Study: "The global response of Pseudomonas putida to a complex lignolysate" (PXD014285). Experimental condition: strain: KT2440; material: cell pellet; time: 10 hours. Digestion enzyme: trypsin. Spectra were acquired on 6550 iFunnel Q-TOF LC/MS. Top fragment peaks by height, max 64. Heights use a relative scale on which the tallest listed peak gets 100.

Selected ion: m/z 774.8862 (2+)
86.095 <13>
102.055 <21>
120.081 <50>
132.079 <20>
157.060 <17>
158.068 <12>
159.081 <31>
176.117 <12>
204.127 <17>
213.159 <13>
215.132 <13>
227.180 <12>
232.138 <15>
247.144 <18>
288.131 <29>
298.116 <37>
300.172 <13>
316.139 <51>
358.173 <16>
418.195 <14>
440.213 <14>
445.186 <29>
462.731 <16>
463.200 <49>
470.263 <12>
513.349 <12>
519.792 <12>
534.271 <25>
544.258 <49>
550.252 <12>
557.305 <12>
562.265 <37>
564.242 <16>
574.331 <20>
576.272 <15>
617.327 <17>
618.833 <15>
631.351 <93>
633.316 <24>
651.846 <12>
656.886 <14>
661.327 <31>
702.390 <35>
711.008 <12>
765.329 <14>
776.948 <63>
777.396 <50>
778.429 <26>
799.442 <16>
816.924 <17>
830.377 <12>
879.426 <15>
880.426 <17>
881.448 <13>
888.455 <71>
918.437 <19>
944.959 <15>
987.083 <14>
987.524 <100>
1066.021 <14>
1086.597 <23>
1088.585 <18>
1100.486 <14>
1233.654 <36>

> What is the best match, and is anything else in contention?
  EWFVVDAAGQTLGR (confidence 99%)

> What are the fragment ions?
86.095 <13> imm(L/I)
102.055 <21> a1
120.081 <50> imm(F)
132.079 <20> n/a
157.060 <17> n/a
158.068 <12> n/a
159.081 <31> n/a
176.117 <12> n/a
204.127 <17> n/a
213.159 <13> n/a
215.132 <13> n/a
227.180 <12> n/a
232.138 <15> y2
247.144 <18> internal FV
288.131 <29> a2
298.116 <37> b2-H2O
300.172 <13> n/a
316.139 <51> n/a
358.173 <16> internal AGQT
418.195 <14> n/a
440.213 <14> n/a
445.186 <29> b3-H2O
462.731 <16> n/a
463.200 <49> b3
470.263 <12> n/a
513.349 <12> n/a
519.792 <12> n/a
534.271 <25> a4
544.258 <49> b4-H2O
550.252 <12> n/a
557.305 <12> y5-NH3
562.265 <37> b4
564.242 <16> n/a
574.331 <20> y5
576.272 <15> n/a
617.327 <17> y12++
618.833 <15> n/a
631.351 <93> y6
633.316 <24> n/a
651.846 <12> n/a
656.886 <14> n/a
661.327 <31> b5
702.390 <35> y7
711.008 <12> n/a
765.329 <14> n/a
776.948 <63> n/a
777.396 <50> n/a
778.429 <26> n/a
799.442 <16> n/a
816.924 <17> n/a
830.377 <12> n/a
879.426 <15> n/a
880.426 <17> n/a
881.448 <13> n/a
888.455 <71> y9
918.437 <19> b8
944.959 <15> n/a
987.083 <14> n/a
987.524 <100> y10
1066.021 <14> n/a
1086.597 <23> y11
1088.585 <18> n/a
1100.486 <14> n/a
1233.654 <36> y12